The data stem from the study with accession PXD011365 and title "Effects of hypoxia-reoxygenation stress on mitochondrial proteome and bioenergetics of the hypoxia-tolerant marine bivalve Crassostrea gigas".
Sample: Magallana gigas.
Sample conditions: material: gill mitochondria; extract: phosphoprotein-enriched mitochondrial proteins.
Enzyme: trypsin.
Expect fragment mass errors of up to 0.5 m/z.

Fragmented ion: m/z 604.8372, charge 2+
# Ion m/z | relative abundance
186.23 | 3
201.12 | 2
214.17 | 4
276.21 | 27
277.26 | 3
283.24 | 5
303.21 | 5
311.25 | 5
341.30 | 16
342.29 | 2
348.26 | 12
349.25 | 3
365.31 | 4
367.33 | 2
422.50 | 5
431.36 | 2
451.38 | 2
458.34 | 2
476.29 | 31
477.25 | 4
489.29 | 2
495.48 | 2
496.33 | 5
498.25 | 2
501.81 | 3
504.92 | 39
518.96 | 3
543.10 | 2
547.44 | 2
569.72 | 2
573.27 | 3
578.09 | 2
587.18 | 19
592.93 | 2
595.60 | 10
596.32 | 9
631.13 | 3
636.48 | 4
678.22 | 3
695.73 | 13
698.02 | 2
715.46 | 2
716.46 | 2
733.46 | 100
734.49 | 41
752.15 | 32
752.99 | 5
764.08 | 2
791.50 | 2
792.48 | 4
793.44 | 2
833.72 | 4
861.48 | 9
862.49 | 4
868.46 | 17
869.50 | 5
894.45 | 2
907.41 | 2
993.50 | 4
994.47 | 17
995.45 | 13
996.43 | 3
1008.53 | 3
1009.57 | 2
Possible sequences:
- SLFQPPPTPPK, 0.99
Elemental formula: C58H89N13O15
Error: -0.2 ppm
Bonds covered: 5 of 10
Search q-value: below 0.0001
Taxon: Magallana gigas
Neutral mass: 1207.660 Da
Order not fixed by the main ion series: S1-L2, P6-T8, P9-K11
Fragment annotation: 201.12 [b2+], 341.30 [y3+], 348.26 [b3+], 476.29 [b4+], 477.25 [b4+ 13C], 504.92 [y9++], 573.27 [b5+], 595.60 [p-H2O++], 636.48 [y6+], 715.46 [y7-H2O+], 733.46 [y7+], 734.49 [y7+ 13C], 861.48 [y8+], 862.49 [y8+ 13C], 868.46 [b8+], 869.50 [b8+ 13C], 1008.53 [y9+], 1009.57 [y9+ 13C]